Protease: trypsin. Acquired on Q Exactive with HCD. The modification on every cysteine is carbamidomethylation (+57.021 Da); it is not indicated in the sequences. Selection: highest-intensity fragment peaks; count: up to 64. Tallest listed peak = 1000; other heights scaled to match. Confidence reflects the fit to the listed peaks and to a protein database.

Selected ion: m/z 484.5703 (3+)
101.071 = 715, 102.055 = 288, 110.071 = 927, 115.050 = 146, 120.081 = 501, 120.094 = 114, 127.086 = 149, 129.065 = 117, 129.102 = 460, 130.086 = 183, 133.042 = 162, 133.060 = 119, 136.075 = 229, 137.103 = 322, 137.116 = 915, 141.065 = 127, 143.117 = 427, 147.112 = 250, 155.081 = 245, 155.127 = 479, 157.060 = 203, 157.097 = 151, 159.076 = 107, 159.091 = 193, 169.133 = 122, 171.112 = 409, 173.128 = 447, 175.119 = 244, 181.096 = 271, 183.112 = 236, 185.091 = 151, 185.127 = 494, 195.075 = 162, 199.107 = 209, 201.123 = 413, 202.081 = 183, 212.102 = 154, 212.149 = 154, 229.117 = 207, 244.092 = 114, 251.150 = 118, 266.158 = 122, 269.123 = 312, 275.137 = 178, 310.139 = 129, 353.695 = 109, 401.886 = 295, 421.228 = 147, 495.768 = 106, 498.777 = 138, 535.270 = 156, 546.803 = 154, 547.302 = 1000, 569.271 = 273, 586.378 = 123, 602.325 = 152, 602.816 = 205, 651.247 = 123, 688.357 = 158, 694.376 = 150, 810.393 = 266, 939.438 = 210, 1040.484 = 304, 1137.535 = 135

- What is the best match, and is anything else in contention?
  ISNPTEFQNHEK(+8.01) (high, 99%)

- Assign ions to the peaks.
  y1+	155.127
y3+	421.228
y4+	535.270
y6+	810.393
y7+	939.438
y8+	1040.484
y9+	1137.535
y9++	569.271
b2+	201.123
y1-H2O+	137.116
y2-H2O+	266.158
b2-H2O+	183.112
a2+	173.128
imm Q	101.071
imm E	102.055
imm H	110.071
imm F	120.081